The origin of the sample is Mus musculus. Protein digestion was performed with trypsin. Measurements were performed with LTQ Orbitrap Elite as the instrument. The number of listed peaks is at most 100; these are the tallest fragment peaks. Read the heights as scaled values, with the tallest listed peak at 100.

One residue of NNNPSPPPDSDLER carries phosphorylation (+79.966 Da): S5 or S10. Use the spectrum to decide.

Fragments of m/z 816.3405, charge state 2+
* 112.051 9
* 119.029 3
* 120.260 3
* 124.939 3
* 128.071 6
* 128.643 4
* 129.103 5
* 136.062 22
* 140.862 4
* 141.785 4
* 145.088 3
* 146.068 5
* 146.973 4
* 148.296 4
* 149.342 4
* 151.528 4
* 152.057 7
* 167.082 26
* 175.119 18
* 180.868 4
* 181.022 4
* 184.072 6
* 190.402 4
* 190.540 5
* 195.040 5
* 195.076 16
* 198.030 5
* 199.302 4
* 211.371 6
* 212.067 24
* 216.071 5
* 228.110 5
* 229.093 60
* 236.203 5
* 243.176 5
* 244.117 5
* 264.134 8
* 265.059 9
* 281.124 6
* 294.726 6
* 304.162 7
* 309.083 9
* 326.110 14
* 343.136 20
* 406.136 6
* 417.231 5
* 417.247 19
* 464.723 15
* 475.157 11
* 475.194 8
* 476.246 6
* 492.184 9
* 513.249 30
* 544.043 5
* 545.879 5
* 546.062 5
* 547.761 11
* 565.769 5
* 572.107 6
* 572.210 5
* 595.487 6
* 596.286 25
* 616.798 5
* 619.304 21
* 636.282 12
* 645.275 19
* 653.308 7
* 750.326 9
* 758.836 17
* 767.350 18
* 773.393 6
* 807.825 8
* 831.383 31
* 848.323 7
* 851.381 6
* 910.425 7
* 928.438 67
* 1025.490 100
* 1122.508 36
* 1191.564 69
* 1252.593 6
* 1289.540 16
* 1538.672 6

It sits on S5: NNNPS(+79.97)PPPDSDLER. The assignment to S5 agrees with y7 at 831.383, y8 at 928.438 and y9 at 1025.490, while the assignment to S10 does not.

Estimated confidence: very strong, 99%
Annotation: y9 1025.490; y11-H3PO4 1191.564; y8 928.438; b2 229.093; y7 831.383; y9++ 513.249; y11-H3PO4++ 596.286; b2-NH3 212.067; y5 619.304; b3 343.136; y11++ 645.275; y3 417.247; y1 175.119; prec-H3PO4++ 767.350; y11 1289.540; y8++ 464.723; b3-NH3 326.110; y10-H3PO4++ 547.761; PS(+79.97) internal 265.059; prec-NH3++ 807.825; y12-H3PO4++ 653.308; y8-H2O 910.425; y2 304.162